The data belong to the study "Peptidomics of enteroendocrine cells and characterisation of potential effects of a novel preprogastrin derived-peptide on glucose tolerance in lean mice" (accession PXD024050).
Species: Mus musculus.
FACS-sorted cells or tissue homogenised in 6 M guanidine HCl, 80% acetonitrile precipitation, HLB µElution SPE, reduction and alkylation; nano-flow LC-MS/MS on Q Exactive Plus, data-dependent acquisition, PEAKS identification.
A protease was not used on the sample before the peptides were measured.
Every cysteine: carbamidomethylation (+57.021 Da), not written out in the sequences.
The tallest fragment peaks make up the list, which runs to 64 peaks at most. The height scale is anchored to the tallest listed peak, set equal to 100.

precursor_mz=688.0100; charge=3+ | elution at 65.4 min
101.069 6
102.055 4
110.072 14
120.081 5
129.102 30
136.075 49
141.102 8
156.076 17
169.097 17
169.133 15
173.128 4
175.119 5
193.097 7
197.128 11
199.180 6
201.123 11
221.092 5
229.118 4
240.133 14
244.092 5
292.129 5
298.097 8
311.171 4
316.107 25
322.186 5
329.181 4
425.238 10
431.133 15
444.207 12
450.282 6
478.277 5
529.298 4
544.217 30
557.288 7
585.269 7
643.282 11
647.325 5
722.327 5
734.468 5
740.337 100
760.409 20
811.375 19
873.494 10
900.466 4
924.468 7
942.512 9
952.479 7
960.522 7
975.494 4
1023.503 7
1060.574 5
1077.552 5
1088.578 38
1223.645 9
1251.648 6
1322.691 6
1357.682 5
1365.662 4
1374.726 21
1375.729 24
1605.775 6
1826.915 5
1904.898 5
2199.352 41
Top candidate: ILNHPGQISAGYAPVLDCH (99%)
PTMs: only the fixed ones | Error: -1.0 ppm | Bonds covered: 12 of 18 | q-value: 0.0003 | From protein: Elongation factor 1-alpha 1 (Eef1a1, P10126) | Location: 346-364 | Organism: Mus musculus
Annotation:
  740.337 y6
  136.075 immonium Y
  1088.578 b11
  544.217 y4
  316.107 y2
  760.409 b7
  811.375 y7
  156.076 y1
  169.097 AP internal
  431.133 y3
  169.133 PV-CO internal
  110.072 immonium H
  201.123 IS internal
  643.282 y5
  197.128 PV internal
  425.238 PVLD internal
  873.494 b8
  942.512 b9-H2O
  1223.645 a12
  141.102 AP-CO internal
  298.097 y2-H2O
  960.522 b9
  585.269 PVLDC internal
  193.097 GY-CO internal
  1322.691 b13
  199.180 a2
  450.282 a4
  101.069 immonium Q
  1251.648 b12
  221.092 GY internal
  478.277 b4
  722.327 y6-H2O
  292.129 AGY internal
  329.181 QIS internal
  311.171 QIS-H2O internal
  229.118 LD internal
  173.128 IS-CO internal